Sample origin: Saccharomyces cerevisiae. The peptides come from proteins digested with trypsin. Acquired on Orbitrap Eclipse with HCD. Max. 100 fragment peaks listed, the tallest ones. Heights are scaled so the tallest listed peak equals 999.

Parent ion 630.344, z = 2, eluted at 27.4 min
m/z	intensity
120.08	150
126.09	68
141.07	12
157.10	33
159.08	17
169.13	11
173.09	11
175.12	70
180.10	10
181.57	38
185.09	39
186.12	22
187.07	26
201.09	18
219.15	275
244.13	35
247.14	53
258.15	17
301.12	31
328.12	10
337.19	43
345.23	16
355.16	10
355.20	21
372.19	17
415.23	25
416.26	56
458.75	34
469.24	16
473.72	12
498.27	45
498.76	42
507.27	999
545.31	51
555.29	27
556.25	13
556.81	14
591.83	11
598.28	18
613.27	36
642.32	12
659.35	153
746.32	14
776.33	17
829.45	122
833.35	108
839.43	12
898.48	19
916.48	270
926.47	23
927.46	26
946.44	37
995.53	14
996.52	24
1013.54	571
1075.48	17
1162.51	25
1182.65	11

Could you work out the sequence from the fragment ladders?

For the precursor at m/z 630.344 in charge state 2+, the neutral mass is 1258.673 Da.

The y ions, taken from the C-terminus, build up from water plus a proton (19.018):
y1 175.12: +156.10 = R
y(n) 345.23: +170.11 = a mass that would fit A + V, or G + L/I
y(n) 416.26: +71.03 = A
y(n) 545.31: +129.05 = E
y(n) 659.35: +114.04 = N
y(n) 829.45: +170.10 = a mass that would fit A + V, or G + L/I
y(n) 916.48: +87.03 = S
y(n) 1013.54: +97.06 = P
Gap between the last y ion and the whole peptide (MH+): 246.14 = a mass that would fit F + V

Together the steps give {246.14}PS{170.10}NEA{170.11}R, with each open stretch written as its mass.

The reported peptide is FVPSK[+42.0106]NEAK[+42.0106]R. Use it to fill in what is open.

246.14 Da is FV, whose residues add up to 246.137.
170.10 Da is K[+42.0106], whose residues add up to 170.106.
170.11 Da is K[+42.0106], whose residues add up to 170.106.
Whole peptide: calculated 1258.667 Da, measured 1258.673.

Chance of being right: 90%
Identified fragments:
y8^2: 507.27
y8: 1013.54
a2: 219.15
y7: 916.48
y5: 659.35
F immonium: 120.08
y6: 829.45
y1: 175.12
K(ac)-NH3 immonium: 126.09
y3: 416.26
b2: 247.14
y4: 545.31
y8-H2O^2: 498.27
int(PSK[+42.0106]-H2O): 337.19
y8-NH3^2: 498.76
int(PS): 185.09
y7^2: 458.75
int(PS-CO): 157.10
y6^2: 415.23
y8-NH3: 996.52
int(PSK[+42.0106]): 355.20
y7-H2O: 898.48
int(PSK[+42.0106]NE): 598.28
int(EA): 201.09
int(SK[+42.0106]N): 372.19
int(SK[+42.0106]): 258.15
int(PSK[+42.0106]N): 469.24
y2: 345.23
y8-H2O: 995.53
y9^2: 556.81
y5-NH3: 642.32
int(EA-CO): 173.09